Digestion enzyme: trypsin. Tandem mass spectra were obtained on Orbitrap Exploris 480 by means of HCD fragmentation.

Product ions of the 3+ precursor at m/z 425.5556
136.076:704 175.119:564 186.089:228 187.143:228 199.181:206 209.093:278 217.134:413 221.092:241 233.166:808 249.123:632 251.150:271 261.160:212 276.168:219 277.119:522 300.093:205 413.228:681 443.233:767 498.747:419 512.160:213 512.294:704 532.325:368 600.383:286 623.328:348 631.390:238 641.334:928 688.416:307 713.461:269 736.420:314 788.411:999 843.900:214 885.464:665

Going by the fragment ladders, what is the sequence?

In neutral form, the 3+ precursor at m/z 425.5556 has a mass of 1273.645 Da.

y series, C-terminal residue first, counted from water plus a proton (19.018):
y1 175.119: +156.101 = R
y2 276.168: +101.049 = T
y3 413.228: +137.060 = H
y4 512.294: +99.066 = V
y5 641.334: +129.040 = E
y6 788.411: +147.077 = F
y7 885.464: +97.053 = P
Remaining mass between the last y ion and MH+: 389.19 = a stretch that the mass alone does not identify

So far the sequence reads (389.19 Da)PFEVHTR, with masses in place of the unread parts.

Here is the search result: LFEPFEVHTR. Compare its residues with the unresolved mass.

389.19: LFE, 389.195 by calculation
Peptide mass: 1273.646 Da (calculated).

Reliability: 0.99
Identified fragments:
175.12,y1
233.17,a2
249.12,int(FE-CO)
261.16,b2
276.17,y2
277.12,int(FE)
413.23,y3
443.23,y7²⁺
498.75,y8-H2O²⁺
512.29,y4
623.33,y5-H2O
641.33,y5
788.41,y6
885.46,y7